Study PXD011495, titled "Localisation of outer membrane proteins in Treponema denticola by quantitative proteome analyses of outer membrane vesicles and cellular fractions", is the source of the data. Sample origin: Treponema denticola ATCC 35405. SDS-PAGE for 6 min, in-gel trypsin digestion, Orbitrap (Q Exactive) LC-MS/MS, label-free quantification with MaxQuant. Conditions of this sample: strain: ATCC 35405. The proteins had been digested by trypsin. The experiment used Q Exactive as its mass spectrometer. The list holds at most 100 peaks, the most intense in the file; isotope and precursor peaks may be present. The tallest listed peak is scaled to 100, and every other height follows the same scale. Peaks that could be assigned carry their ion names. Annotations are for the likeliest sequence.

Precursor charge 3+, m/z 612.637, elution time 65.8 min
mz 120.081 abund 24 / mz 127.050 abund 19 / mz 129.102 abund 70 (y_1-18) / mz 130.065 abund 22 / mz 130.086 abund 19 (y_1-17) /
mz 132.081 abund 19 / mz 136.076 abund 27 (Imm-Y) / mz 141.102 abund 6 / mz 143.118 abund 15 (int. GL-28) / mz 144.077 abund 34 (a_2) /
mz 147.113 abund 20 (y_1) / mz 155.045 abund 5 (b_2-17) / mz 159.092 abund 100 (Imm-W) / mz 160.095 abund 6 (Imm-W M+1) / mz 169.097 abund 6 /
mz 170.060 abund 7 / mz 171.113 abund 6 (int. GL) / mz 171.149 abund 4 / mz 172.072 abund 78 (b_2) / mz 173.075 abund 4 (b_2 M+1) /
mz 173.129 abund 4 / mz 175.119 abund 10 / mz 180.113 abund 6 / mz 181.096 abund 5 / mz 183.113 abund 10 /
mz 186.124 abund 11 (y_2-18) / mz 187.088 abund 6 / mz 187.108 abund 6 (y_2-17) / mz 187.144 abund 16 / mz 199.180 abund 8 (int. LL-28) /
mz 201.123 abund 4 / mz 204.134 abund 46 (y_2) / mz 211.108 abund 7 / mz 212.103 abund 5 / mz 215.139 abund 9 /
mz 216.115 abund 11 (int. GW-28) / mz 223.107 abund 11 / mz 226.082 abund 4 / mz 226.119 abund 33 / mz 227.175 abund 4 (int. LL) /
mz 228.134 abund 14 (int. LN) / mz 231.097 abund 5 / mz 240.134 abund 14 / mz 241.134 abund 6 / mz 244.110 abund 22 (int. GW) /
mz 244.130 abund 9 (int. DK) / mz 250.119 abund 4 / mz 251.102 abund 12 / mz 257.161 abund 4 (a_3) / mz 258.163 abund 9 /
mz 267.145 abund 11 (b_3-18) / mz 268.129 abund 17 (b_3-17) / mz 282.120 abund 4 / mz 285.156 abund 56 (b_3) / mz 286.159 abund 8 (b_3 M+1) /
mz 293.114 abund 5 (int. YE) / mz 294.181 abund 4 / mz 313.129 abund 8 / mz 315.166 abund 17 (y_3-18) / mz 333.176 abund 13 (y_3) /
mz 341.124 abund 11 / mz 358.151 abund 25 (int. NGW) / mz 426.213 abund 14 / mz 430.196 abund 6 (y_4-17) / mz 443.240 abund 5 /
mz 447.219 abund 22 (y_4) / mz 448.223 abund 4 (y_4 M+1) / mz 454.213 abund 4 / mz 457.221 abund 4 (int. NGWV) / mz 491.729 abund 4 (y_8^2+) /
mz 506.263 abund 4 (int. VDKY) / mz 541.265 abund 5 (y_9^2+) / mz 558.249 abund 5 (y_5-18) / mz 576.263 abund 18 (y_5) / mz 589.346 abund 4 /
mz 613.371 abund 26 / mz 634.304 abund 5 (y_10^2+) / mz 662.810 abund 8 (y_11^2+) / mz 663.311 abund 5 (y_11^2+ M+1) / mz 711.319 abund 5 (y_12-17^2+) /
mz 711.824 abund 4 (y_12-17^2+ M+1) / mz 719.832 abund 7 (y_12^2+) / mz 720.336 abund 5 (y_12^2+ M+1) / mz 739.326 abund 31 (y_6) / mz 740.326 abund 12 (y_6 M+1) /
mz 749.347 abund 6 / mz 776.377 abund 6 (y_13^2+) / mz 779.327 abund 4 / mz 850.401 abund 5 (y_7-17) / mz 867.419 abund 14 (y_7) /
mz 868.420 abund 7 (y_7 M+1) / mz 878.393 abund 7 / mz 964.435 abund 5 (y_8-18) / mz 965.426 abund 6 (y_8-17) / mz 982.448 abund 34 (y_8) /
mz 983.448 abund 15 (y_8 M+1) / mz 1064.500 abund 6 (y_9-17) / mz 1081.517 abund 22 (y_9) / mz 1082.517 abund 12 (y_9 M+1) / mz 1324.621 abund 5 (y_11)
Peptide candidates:
1. NGLLNGWVDKYENEGK | 99%
Modified residues: none
Chemical formula: C81H122N22O27
Calculated monoisotopic mass: 1834.8850 Da
Cleavages seen: 14 of 15
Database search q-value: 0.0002
Protein: Oligopeptidase F (pepF, Q73JD6)
Location: 368-383
Precursor neutral mass: 1834.889 Da
Order not fixed by the main ion series: N1-G2